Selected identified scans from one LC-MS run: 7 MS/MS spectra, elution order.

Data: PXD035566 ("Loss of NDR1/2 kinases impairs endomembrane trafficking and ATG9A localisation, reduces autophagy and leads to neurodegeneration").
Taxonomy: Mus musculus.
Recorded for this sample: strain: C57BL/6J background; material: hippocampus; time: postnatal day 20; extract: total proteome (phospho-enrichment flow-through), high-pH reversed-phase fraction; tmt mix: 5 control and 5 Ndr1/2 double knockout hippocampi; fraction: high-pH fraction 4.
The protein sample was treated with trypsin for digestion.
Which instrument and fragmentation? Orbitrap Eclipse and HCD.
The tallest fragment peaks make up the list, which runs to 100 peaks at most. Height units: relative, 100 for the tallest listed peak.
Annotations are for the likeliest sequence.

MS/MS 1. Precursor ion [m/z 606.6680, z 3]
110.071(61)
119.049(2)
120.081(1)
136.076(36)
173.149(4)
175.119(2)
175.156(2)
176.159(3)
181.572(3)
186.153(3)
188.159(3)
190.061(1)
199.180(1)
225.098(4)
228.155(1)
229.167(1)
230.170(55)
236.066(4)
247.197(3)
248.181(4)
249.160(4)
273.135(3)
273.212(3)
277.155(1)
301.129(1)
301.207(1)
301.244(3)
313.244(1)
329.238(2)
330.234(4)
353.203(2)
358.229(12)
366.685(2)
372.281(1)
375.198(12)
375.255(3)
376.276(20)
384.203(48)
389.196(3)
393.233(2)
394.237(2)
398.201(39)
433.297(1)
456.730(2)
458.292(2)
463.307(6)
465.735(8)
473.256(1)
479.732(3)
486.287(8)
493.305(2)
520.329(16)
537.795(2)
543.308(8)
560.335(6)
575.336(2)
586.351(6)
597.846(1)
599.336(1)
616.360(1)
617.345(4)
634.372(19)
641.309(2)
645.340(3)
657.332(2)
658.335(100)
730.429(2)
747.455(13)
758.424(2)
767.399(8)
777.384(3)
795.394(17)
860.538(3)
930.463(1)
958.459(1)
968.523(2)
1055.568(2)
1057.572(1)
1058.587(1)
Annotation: {"658.335": "b4", "110.071": "Imm-H", "230.170": "tag ion", "398.201": "b5++", "136.076": "Imm-Y", "376.276": "y1", "634.372": "y4", "795.394": "b5", "520.329": "y3", "747.455": "y5", "358.229": "b1", "543.308": "b3", "767.399": "a5", "486.287": "b2", "463.307": "y2", "617.345": "y4-NH3", "330.234": "a1", "249.160": "int(YI-CO)", "860.538": "y6", "389.196": "b5-H2O++", "777.384": "b5-H2O", "479.732": "b6++", "273.135": "int(HY-CO)", "641.309": "b4-NH3", "730.429": "y5-NH3", "458.292": "a2", "930.463": "a6", "301.129": "int(HY)", "616.360": "y4-H2O", "277.155": "int(YI)", "958.459": "b6"}
Best match: [TMT6plex]-QQGDHYILNGSK[TMT6plex], 99%
Modifications: a TMT 6/10/11-plex tag on the N-terminus and a TMT 6/10/11-plex tag on K12
Source protein: Isobutyryl-CoA dehydrogenase, mitochondrial (Acad8, Q9D7B6)
Position in protein: 176-187
Taxon: Mus musculus
Neutral mass: 1816.982 Da

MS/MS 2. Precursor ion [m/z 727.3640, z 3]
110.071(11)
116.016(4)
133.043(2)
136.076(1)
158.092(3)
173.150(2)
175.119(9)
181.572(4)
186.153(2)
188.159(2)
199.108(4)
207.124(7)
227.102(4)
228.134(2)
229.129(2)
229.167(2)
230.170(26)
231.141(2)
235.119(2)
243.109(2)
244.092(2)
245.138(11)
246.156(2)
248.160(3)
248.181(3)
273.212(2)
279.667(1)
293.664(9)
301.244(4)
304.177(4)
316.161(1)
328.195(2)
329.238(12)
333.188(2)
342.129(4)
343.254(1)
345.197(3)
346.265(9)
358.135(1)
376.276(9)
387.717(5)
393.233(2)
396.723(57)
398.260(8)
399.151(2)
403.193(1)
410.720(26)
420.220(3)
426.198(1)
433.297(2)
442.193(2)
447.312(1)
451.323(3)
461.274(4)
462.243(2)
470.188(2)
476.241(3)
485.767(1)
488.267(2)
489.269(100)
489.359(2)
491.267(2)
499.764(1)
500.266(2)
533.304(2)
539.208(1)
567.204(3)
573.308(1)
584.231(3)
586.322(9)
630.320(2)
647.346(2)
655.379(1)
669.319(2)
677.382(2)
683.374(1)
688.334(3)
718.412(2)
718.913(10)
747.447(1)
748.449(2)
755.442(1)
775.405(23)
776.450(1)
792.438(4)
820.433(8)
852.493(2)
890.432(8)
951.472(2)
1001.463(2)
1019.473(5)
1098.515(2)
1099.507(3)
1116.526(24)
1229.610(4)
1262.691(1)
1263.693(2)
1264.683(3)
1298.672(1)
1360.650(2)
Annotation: {"489.269": "b2", "230.170": "tag ion", "410.720": "b5++", "1116.526": "y11", "775.405": "y8", "329.238": "b1", "110.071": "Imm-H", "586.322": "b3", "175.119": "y1", "890.432": "y9", "820.433": "b5", "207.124": "int(PH-CO)", "1019.473": "y10", "301.244": "a1", "342.129": "int(PED)", "792.438": "a5", "461.274": "a2", "1229.610": "y12", "199.108": "int(PE-CO)", "227.102": "int(PE)", "420.220": "y4", "158.092": "y1-NH3", "1099.507": "y11-NH3", "476.241": "b6++", "584.231": "int(PEDGAN)", "1098.515": "y11-H2O", "1360.650": "y13", "630.320": "y6-NH3", "133.043": "Imm-C(cam)", "243.109": "int(GAN)", "246.156": "y2", "1001.463": "y10-H2O", "533.304": "y5", "647.346": "y6", "470.188": "int(PEDGA)", "235.119": "int(PH)", "399.151": "int(PEDG)", "244.092": "int(DGA)", "229.129": "y2-NH3", "333.188": "y3", "228.134": "int(NL)", "951.472": "b6", "403.193": "y4-NH3", "683.374": "b4", "358.135": "int(DGAN)", "316.161": "y3-NH3", "655.379": "a4"}
Best match: [TMT6plex]-VC[Carbamidomethyl]PPHMLPEDGANLSSAR, 99%
Modifications: a TMT 6/10/11-plex tag on the N-terminus and carbamidomethylation on C2
Source protein: Mitochondrial fission factor (Mff, Q6PCP5)
Position in protein: 157-174
Taxon: Mus musculus
Neutral mass: 2179.070 Da

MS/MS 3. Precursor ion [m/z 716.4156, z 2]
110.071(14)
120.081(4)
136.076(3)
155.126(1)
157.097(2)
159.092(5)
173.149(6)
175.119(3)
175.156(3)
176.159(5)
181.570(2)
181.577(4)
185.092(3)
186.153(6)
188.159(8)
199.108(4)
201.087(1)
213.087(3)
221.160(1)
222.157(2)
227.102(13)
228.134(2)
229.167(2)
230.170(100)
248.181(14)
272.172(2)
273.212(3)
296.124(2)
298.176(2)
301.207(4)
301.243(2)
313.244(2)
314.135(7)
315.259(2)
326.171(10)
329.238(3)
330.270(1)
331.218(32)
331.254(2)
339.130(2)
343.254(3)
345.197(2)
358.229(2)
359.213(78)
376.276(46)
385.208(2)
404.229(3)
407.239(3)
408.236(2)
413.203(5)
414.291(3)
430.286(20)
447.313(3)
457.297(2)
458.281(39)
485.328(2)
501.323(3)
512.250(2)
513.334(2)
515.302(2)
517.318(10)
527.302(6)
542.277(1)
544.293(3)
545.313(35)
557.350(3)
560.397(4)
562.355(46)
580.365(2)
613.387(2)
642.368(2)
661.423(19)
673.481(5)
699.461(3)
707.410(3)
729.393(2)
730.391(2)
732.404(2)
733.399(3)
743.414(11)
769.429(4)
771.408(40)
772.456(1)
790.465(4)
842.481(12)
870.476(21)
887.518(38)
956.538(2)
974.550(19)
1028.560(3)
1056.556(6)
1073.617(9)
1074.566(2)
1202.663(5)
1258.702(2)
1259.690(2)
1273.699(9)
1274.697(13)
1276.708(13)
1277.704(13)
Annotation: {"230.170": "tag ion", "359.213": "b1", "562.355": "y2", "376.276": "y1", "771.408": "b5", "458.281": "b2", "887.518": "y5", "545.313": "b3", "331.218": "a1", "870.476": "b6", "430.286": "a2", "974.550": "y6", "661.423": "y3", "227.102": "int(PE)", "842.481": "a6", "743.414": "a5", "326.171": "int(PEV)", "517.318": "a3", "1073.617": "y7", "314.135": "int(SPE)", "527.302": "b3-H2O", "1056.556": "b7", "413.203": "int(VSPE)", "159.092": "Imm-W", "790.465": "y4", "199.108": "int(PE-CO)", "1028.560": "a7", "185.092": "int(SP)", "707.410": "precursor-H2O++", "157.097": "int(SP-CO)", "512.250": "int(PEVW)", "642.368": "b4", "296.124": "int(SPE-H2O)", "956.538": "y6-H2O", "772.456": "y4-H2O"}
Best match: [TMT6plex]-EVSPEVWK[TMT6plex], 99%
Modifications: a TMT 6/10/11-plex tag on the N-terminus and a TMT 6/10/11-plex tag on K8
Source protein: Acylglycerol kinase, mitochondrial (Agk, Q9ESW4)
Position in protein: 296-303
Taxon: Mus musculus
Neutral mass: 1430.817 Da

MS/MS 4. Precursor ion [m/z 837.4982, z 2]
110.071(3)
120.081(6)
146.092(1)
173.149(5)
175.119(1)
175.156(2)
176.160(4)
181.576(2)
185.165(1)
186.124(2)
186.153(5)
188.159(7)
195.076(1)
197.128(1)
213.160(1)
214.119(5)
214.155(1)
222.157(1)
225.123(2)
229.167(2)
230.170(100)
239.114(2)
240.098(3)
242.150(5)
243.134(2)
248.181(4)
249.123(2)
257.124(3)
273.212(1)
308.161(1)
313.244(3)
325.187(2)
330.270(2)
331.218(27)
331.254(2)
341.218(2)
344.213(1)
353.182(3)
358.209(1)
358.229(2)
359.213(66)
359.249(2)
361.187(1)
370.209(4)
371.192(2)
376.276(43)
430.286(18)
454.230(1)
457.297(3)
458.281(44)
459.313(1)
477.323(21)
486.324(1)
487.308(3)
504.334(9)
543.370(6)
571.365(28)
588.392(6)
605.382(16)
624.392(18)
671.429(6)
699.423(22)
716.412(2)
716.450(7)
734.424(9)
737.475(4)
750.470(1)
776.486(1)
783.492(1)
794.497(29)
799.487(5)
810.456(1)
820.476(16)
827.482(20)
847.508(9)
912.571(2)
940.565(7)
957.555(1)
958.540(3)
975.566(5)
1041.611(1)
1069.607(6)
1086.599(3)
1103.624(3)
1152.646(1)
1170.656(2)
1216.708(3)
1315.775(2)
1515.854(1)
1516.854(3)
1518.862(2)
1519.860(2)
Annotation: {"230.170": "tag ion", "359.213": "b1", "458.281": "b2", "376.276": "y1", "571.365": "b3", "331.218": "a1", "699.423": "b4", "827.482": "b5", "430.286": "a2", "605.382": "y3", "504.334": "y2", "734.424": "y4", "847.508": "y5", "940.565": "b6", "671.429": "a4", "543.370": "a3", "1069.607": "b7", "799.487": "a5", "975.566": "y6", "242.150": "int(LQ)", "370.209": "int(LQQ)", "353.182": "int(QLE-H2O)", "487.308": "y2-NH3", "1103.624": "y7", "958.540": "y6-NH3", "1216.708": "y8", "257.124": "int(QQ)", "1086.599": "y7-NH3", "1170.656": "b8", "1315.775": "y9", "359.249": "y1-NH3", "341.218": "int(VLQ)", "243.134": "int(LE)", "912.571": "a6", "371.192": "int(QLE)", "716.412": "y4-H2O", "225.123": "int(LE-H2O)", "957.555": "y6-H2O", "214.155": "int(LQ-CO)", "1152.646": "b8-H2O", "185.165": "int(VL-CO)", "486.324": "y2-H2O", "213.160": "int(VL)", "1041.611": "a7", "810.456": "b5-NH3"}
Best match: [TMT6plex]-EVLQQLETQK[TMT6plex], 99%
Modifications: a TMT 6/10/11-plex tag on the N-terminus and a TMT 6/10/11-plex tag on K10
Source protein: Geranylgeranyl transferase type-2 subunit alpha (Rabggta, Q9JHK4)
Position in protein: 71-80
Taxon: Mus musculus
Neutral mass: 1672.982 Da

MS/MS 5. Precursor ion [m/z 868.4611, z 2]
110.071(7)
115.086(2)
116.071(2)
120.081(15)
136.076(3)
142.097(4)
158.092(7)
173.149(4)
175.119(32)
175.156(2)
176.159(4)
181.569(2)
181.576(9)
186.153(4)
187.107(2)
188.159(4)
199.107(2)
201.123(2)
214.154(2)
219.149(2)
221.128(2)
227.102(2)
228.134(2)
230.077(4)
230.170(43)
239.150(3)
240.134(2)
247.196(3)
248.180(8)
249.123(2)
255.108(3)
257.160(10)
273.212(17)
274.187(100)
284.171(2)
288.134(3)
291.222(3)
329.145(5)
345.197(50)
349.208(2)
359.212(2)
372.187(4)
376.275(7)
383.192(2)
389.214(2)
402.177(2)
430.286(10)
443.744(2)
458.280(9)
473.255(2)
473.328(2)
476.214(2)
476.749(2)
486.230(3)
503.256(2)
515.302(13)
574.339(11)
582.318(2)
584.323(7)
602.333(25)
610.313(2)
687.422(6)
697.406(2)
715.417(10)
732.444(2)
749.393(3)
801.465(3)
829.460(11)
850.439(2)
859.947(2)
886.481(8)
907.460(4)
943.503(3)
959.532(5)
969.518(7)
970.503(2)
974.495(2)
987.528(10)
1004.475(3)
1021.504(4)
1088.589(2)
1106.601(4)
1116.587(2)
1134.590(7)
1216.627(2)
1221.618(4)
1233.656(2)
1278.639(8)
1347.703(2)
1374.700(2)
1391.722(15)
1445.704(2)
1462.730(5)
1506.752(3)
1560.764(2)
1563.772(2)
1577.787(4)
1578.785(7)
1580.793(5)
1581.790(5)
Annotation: {"274.187": "y2", "345.197": "b1", "230.170": "tag ion", "175.119": "y1", "602.333": "b4", "120.081": "Imm-F", "1391.722": "y13", "515.302": "b3", "574.339": "a4", "829.460": "b6", "987.528": "b8", "257.160": "y2-NH3", "715.417": "b5", "430.286": "a2", "458.280": "b2", "886.481": "b7", "1278.639": "y12", "969.518": "b8-H2O", "1134.590": "b9", "158.092": "y1-NH3", "584.323": "b4-H2O", "687.422": "a5", "329.145": "int(VND)", "959.532": "a8", "1462.730": "b12", "1021.504": "y9", "230.077": "int(ND)", "1106.601": "a9", "907.460": "y8", "1221.618": "y11", "372.187": "y3-NH3", "1004.475": "y9-NH3", "801.465": "a6", "486.230": "y4-NH3", "749.393": "y6", "476.214": "int(FVND)", "389.214": "y3", "697.406": "b5-H2O", "1233.656": "b10", "850.439": "y7", "859.947": "precursor-NH3++", "1374.700": "y13-NH3", "970.503": "b8-NH3", "503.256": "y4", "1116.587": "b9-H2O", "228.134": "int(LN)", "1347.703": "b11", "249.123": "int(TF)", "1216.627": "b10-NH3", "221.128": "int(TF-CO)", "1445.704": "b12-NH3", "201.123": "int(SL)"}
Best match: [TMT6plex]-DLGSLNGTFVNDVR, 99%
Modifications: a TMT 6/10/11-plex tag on the N-terminus
Neutral mass: 1734.908 Da

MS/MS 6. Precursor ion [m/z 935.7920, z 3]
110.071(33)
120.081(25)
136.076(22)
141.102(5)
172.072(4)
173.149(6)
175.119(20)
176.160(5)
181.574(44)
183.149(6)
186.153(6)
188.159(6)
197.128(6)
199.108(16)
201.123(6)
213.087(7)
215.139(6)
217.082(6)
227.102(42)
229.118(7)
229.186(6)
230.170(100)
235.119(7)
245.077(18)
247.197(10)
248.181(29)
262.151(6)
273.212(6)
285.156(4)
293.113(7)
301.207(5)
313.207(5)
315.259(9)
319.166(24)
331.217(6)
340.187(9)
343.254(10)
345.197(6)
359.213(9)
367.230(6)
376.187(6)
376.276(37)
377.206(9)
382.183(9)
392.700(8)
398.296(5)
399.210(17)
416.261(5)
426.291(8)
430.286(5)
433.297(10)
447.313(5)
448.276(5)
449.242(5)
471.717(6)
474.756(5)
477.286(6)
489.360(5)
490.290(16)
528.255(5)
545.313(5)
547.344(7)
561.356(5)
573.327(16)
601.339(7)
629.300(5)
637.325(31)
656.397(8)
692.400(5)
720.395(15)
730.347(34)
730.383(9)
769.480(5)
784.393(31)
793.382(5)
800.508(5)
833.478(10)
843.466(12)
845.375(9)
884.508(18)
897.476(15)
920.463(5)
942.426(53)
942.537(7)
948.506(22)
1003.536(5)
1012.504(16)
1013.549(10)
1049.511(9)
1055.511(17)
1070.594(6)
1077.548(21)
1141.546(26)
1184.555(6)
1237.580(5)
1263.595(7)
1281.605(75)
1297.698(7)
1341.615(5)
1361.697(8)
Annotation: {"230.170": "tag ion", "1281.605": "y11", "942.426": "y8", "730.347": "y6", "110.071": "Imm-H", "784.393": "b4", "637.325": "b3", "1141.546": "b7", "120.081": "Imm-F", "948.506": "b6-CH4SO", "1077.548": "b7-CH4SO", "175.119": "y1", "399.210": "y3", "1055.511": "y9", "573.327": "b3-CH4SO", "1012.504": "b6", "490.290": "b2", "897.476": "b5", "720.395": "b4-CH4SO", "833.478": "b5-CH4SO", "340.187": "int(PEL)", "377.206": "b1", "382.183": "y3-NH3", "845.375": "y7", "426.291": "b2-CH4SO", "1361.697": "b10-CH4SO", "1263.595": "y11-H2O", "471.717": "y8++", "376.187": "int(FLD)", "262.151": "y2", "1184.555": "y10", "528.255": "y4", "629.300": "y5", "285.156": "int(LGN)"}
Best match: [TMT6plex]-M[Oxidation]IM[Oxidation]FLDELGNVPELPDTTEHSR, 99%
Modifications: a TMT 6/10/11-plex tag on the N-terminus, oxidation on M1 and oxidation on M3
Source protein: Ras GTPase-activating protein 1 (Rasa1, E9PYG6)
Position in protein: 958-979
Taxon: Mus musculus
Neutral mass: 2804.354 Da

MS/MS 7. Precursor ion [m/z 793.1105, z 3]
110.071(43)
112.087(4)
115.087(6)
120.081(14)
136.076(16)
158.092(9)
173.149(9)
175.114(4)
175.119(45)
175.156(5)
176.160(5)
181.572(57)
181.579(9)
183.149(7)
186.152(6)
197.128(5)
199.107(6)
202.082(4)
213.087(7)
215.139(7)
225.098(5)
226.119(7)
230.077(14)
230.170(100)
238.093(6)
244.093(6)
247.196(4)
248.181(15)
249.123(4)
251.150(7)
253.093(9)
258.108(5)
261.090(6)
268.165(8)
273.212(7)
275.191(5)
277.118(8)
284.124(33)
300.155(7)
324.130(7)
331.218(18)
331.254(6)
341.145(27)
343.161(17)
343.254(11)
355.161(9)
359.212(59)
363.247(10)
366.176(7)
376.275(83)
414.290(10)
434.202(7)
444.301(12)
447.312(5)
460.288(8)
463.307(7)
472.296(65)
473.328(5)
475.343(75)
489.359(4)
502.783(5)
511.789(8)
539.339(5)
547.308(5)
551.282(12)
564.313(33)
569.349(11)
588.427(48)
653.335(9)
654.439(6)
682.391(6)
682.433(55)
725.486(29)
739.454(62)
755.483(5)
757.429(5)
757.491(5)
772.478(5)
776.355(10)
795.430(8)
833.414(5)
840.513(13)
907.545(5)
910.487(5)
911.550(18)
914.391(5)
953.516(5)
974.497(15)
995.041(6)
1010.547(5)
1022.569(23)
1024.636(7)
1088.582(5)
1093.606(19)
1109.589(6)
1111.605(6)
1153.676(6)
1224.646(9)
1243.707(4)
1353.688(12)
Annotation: {"230.170": "tag ion", "376.275": "y1", "475.343": "y2", "472.296": "b2", "739.454": "b5", "359.212": "b1", "682.433": "b4", "588.427": "y3", "110.071": "Imm-H", "284.124": "int(PAD)", "725.486": "y4", "341.145": "int(GPAD)", "1022.569": "b8", "1093.606": "b9", "911.550": "y6", "331.218": "a1", "840.513": "y5", "1353.688": "b11", "551.282": "int(PLGPAD)", "444.301": "a2", "569.349": "b3", "363.247": "y4++", "355.161": "int(PADA)", "253.093": "int(DH)", "1224.646": "b10", "268.165": "int(PLG)", "366.176": "int(DHL)", "226.119": "int(GPA)", "251.150": "int(HL)", "300.155": "int(LAD)", "1024.636": "y7", "324.130": "int(ADH)", "261.090": "int(ME)", "1153.676": "y8", "654.439": "a4", "258.108": "int(ADA)", "907.545": "b7", "953.516": "y16++", "225.098": "int(DH-CO)"}
Best match: [TMT6plex]-ELPLGPADAMELADHLVK[TMT6plex], 99%
Modifications: a TMT 6/10/11-plex tag on the N-terminus and a TMT 6/10/11-plex tag on K18
Neutral mass: 2376.310 Da